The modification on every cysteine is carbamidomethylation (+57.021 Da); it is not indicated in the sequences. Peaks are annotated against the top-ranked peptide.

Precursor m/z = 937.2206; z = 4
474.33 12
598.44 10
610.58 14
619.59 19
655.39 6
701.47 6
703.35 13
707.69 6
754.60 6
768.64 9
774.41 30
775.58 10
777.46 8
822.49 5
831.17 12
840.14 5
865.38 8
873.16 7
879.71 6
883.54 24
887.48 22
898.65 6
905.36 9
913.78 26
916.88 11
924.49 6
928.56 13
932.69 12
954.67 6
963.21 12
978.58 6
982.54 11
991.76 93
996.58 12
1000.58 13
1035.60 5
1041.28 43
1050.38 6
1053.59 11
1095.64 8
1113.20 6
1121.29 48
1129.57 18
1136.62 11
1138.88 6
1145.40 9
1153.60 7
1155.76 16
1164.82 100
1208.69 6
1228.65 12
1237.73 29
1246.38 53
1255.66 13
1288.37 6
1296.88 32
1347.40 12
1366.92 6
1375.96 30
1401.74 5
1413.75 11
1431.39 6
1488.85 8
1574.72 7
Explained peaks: y4 = 474.33 | b6 = 598.44 | b7 = 655.39 | y6 = 703.35 | y7 = 774.41 | y7 13C = 775.58 | y22+++ or y15-H2O++ = 831.17 | b9 = 883.54 | y8 = 887.48 | y24+++ = 898.65 | y16++ = 913.78 | y17++ = 963.21 | b10-H2O = 978.58 | y9-H2O or y18-H2O++ = 982.54 | y18++ = 991.76 | b10 = 996.58 | y9 = 1000.58 | b11-H2O = 1035.60 | y19++ = 1041.28 | y29+++ = 1050.38 | b11 = 1053.59 | y20++ = 1121.29 | y10 = 1129.57 | b12-H2O = 1136.62 | y21-H2O++ = 1155.76 | y21++ = 1164.82 | y11 = 1228.65 | b13-H2O = 1237.73 | y22++ = 1246.38 | b13 = 1255.66 | y23++ = 1296.88 | y24++ = 1347.40 | y25++ = 1375.96 | b14-NH3 = 1401.74 | y13 = 1413.75 | b15-NH3 = 1488.85 | y29++ = 1574.72
Peptide: [Acetyl]-SKGPSVGIDLGTTYSCVGVFQHGKVEIIANDQGNR (confidence 98%)
Calculated monoisotopic mass: 3744.8530 Da; Share of listed intensity explained: 79%; Cleavages seen: 21 of 34; From protein: Heat shock cognate 71 kDa protein (HSPA8, A0A6J0TKE3); Location: 2-36; Taxon: Pogona vitticeps; Order taken from the database: S1-V6, I8-D9, F20-H22, G23-K24, N30-D31, Q32-R35

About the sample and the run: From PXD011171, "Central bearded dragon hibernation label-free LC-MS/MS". The specimen is from Pogona vitticeps. The peptides result from digestion with trypsin. MS instrument: Orbitrap Fusion Lumos. Fragment tolerance: 0.5 m/z.